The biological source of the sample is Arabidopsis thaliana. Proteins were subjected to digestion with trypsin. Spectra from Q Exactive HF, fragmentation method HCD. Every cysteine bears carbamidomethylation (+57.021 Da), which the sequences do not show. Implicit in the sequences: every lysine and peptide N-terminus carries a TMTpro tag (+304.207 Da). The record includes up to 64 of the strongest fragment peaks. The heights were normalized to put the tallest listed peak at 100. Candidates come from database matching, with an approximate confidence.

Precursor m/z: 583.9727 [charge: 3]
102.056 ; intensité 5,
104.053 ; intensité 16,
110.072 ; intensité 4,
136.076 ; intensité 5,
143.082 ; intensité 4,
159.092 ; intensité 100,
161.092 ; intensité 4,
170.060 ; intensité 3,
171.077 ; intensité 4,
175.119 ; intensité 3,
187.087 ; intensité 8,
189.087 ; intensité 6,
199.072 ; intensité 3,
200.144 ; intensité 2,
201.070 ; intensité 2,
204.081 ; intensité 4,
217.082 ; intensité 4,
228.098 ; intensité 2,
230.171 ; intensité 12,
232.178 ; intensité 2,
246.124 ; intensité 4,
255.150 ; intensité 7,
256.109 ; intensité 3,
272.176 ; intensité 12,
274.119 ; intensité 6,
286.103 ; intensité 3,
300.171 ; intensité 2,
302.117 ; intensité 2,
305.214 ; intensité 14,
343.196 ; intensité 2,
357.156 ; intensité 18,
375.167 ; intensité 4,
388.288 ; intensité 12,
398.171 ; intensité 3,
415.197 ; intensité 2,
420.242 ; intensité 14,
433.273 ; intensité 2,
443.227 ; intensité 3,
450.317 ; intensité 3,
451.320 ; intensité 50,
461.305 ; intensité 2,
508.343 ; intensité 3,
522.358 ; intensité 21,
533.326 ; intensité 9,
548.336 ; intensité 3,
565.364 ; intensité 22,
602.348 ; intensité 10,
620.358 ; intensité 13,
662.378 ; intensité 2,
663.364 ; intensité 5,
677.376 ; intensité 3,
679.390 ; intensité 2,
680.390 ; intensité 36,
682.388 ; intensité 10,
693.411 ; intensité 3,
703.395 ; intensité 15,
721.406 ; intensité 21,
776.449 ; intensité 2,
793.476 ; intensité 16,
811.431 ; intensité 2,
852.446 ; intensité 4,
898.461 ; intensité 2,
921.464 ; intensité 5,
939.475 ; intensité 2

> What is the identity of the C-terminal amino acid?
K, that is, lysine.

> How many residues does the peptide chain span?
It contains 10 residues.

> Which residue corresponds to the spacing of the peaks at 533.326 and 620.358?
The separation is 87.032, consistent with serine (S) at residue mass 87.032.

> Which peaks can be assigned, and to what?
Imm-E (102.056), Imm-M (104.053), intact tag (305.214), b1 (420.242), y1 (451.320), y2 (522.358), b2 (533.326), b3-H2O (602.348), b3 (620.358), y3 (682.388), a4 (693.411), b4-H2O (703.395), b4 (721.406), y4 (811.431), b5 (852.446), y5 (898.461), b6-H2O (921.464), b6 (939.475)

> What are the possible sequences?
* DLSTMSECAK	0.99